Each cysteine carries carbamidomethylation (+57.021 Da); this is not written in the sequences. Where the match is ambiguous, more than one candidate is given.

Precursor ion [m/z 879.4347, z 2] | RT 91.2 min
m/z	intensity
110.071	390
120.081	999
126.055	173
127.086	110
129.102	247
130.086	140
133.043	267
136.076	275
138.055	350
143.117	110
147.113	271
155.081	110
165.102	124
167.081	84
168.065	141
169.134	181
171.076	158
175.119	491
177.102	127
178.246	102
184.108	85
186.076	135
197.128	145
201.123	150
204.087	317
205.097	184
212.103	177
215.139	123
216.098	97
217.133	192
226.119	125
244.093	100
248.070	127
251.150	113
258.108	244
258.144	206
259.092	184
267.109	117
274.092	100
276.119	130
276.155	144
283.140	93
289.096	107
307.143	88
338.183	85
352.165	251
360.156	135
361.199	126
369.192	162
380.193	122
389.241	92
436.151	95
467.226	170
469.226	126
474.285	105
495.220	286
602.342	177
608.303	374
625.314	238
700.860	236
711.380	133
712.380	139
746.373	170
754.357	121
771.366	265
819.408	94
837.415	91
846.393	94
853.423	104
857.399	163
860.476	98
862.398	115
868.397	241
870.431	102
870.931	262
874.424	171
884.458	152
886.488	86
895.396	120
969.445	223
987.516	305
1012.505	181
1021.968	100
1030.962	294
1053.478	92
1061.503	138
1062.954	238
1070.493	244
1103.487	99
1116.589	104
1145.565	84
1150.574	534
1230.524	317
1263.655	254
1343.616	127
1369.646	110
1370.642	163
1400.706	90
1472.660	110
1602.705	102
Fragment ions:
y(1) +K	147.113
y(2) +E	276.155
y(3) +I	389.241
y(6) +NNE	746.373
y(7) +Q	874.424
y(8) +L	987.516
y(9) +Y	1150.574
y(10) +L	1263.655
y(11) +H	1400.706
y(11)²⁺	700.860
b(4)	495.220
b(5) +L	608.303
b(6) +Y	771.366
b(7) +L	884.458
b(8) +Q	1012.505
b(11) +NNE	1369.646
y(1)-H2O	129.102
y(1)-NH3	130.086
y(2)-H2O	258.144
y(7)-NH3	857.399
a(2)	201.123
a(4)	467.226
p-H2O²⁺	870.431
p-NH3²⁺	870.931
int. LEH	380.193
immonium H	110.071
immonium Y	136.076
b(11)+i	1370.642
Peptide: N(deam)LEHLYLQNNEIEK (very high, 98%)
PTMs: deamidation on N1; Formula: C77H120N20O27; Monoisotopic mass: 1756.8632 Da; Share of listed intensity explained: 34%; Source protein: Osteomodulin (OMD, Q99983); Location: 301-314; Protein's organism: Homo sapiens; Neutral mass: 1756.855 Da; Order not fixed by the main ion series: N1-E3, N9-E11

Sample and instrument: Origin (species): Homo sapiens. Spatial proteomics of human lumbar intervertebral discs from a young and an aged cadaver, sampling 11 locations (outer and inner annulus fibrosus, nucleus pulposus and transition zone) across three disc levels to build a reference proteome and describe age-related changes. Conditions of this sample: material: intervertebral disc; extract: 4M guanidine hydrochloride extract, tryptic peptides; fraction: high pH reversed-phase fraction 2. The proteins underwent trypsin digestion. MS/MS on Orbitrap Fusion Lumos, fragmentation by HCD.